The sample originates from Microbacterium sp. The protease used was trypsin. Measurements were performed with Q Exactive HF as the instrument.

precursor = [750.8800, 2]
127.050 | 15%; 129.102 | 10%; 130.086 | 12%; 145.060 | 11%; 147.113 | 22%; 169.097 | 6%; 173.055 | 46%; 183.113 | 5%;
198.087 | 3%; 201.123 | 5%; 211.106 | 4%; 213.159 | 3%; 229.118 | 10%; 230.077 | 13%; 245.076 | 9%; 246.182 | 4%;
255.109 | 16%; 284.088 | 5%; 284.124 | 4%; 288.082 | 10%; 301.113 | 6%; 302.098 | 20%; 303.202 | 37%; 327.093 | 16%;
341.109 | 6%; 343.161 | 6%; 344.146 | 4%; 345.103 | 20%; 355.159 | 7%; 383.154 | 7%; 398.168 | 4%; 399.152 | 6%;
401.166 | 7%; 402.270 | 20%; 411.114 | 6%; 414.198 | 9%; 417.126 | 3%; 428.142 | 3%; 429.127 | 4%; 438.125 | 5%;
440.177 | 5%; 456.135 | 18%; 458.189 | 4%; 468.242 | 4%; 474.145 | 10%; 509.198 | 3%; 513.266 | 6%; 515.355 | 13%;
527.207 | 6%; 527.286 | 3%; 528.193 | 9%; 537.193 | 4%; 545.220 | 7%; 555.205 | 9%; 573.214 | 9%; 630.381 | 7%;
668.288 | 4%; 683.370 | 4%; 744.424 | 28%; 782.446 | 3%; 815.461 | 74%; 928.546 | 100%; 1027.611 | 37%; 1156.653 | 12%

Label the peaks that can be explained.
y1 (147.113), y2 (246.182), y3 (303.202), y4 (402.270), y5 (515.355), y6 (630.381), y7 (744.424), y8 (815.461), y9 (928.546), y10 (1027.611), y11 (1156.653), b2 (173.055), b3 (230.077), b4 (345.103), b5 (474.145), b6 (573.214), y1-H2O (129.102), y1-NH3 (130.086), b4-H2O (327.093), b5-H2O (456.135), b6-H2O (555.205), b7-H2O (668.288), a2 (145.060), a6 (545.220), EV-CO internal (201.123), EV-H2O internal (211.106), VL internal (213.159), EV internal (229.118), DE internal (245.076), GDE-H2O internal (284.088), DGD internal (288.082), AND internal (301.113), GDE internal (302.098), NDL internal (343.161), DEV internal (344.146), GDEV internal (401.166), LAND internal (414.198), DGDE internal (417.126)

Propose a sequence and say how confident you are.
GDGDEVLANDLVGVK - 99%

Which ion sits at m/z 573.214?
The peak at m/z 573.214 belongs to b6, i.e. the first 6 residues (GDGDEV), charge 1+.

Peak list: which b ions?
b2, b3, b4, b5 and b6.

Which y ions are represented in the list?
y1, y2, y3, y4, y5, y6, y7, y8, y9, y10 and y11.

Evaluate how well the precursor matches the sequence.
-0.9 ppm, based on a calculated m/z of 750.8807.